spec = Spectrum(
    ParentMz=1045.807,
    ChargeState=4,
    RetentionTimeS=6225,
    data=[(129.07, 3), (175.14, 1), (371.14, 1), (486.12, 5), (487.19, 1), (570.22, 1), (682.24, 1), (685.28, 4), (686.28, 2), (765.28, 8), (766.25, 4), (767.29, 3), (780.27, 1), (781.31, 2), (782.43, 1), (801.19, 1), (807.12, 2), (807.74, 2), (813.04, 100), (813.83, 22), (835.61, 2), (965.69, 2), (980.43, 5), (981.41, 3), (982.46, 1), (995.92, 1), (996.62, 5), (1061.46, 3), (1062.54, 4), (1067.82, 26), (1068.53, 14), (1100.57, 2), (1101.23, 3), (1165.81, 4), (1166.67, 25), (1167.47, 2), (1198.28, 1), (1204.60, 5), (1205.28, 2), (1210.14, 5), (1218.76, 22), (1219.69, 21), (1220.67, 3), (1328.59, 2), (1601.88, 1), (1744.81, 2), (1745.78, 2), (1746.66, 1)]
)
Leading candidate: AKPSSVDPVVPPIPMNDPPPGFRDILLREGPEGFAQAIR (90%)
Theoretical neutral mass: 4179.1939 Da | Share of listed intensity explained: 54% | Bond coverage: 6 of 38 | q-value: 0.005 | Protein match: Pyruvate carboxylase (LOC108715122, A0A1L8GCZ4) | Residues whose order the peaks leave open: A1-V6, P8-V10, P11-D17, P18-D24, I25-I38
Peak assignments:
ion	m/z
y1	175.14
b7	685.28
b7 isotope	686.28
b8-NH3	765.28
b8-NH3 isotope	766.25
y22^3+	813.04
y15^2+	835.61
b10	980.43
b10 isotope	981.41
y29^3+	1067.82
y33^3+	1204.60
y22^2+	1218.76

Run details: The sample under study is from Xenopus laevis. Conditions of this sample: material: egg extract; extract: biotinylated H3.3 N-terminal tail peptide pull-down, streptavidin beads. Proteins were cut into peptides with trypsin. Setup: Orbitrap Fusion, HCD. Low-resolution MS/MS; allow 0.5 m/z on fragment masses.